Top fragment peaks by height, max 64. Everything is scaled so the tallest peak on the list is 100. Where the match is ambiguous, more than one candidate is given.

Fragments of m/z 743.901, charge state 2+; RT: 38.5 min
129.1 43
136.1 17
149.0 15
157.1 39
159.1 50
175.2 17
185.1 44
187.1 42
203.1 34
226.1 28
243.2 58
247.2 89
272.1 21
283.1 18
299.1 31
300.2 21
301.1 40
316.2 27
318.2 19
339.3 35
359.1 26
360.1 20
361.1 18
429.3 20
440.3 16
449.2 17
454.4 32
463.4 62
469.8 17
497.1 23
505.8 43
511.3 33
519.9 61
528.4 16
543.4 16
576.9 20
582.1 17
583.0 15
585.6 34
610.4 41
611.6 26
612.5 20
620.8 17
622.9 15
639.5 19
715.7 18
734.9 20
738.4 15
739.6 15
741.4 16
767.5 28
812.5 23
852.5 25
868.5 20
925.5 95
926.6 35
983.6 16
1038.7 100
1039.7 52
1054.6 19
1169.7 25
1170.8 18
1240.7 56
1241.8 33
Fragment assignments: y2 +LD (247.2) | y3 +A (318.2) | y4 +M (449.2) | b2 +SV (187.1) | b3 +N (301.1) | b4 +K (429.3) | b6 +PL (639.5) | b7 +Q (767.5) | b8 +T (868.5) | b9 +G (925.5) | b9(2+) (463.4) | b10 +I (1038.7) | b10(2+) (519.9) | b11 +M (1169.7) | b11(2+) (585.6) | b12 +A (1240.7) | b3-H2O (283.1) | a2 (159.1) | parent-H2O(2+) (734.9) | b9 13C (926.6) | b10 13C (1039.7) | b11 13C (1170.8) | b12 13C (1241.8)
Top hit: SVNKPLQTGIMALD (confidence 99%)
Modifications: none | Formula: C64H111N17O21S | Share of listed intensity explained: 49% | Bond coverage: 10 of 13 | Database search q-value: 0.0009 | Specificity: one end was not made by the enzyme | Order not shown by the fragments: S1-V2, P5-L6, L13-D14

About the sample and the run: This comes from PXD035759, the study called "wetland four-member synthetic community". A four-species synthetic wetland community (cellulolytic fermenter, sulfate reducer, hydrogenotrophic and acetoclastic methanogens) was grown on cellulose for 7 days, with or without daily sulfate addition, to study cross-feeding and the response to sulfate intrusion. The sample: organism: Ruminiclostridium cellulolyticum + Desulfovibrio vulgaris + Methanospirillum hungatei + Methanosaeta concilii; strain: H10 + Hildenborough + JF-1 + GP6; material: cells (quad-culture cell pellet); medium: modified VM medium with 10 g/L cellulose. Digestion of the proteins employed trypsin. Run on LTQ Orbitrap Elite, fragmented with HCD. Fragment tolerance: 0.5 m/z.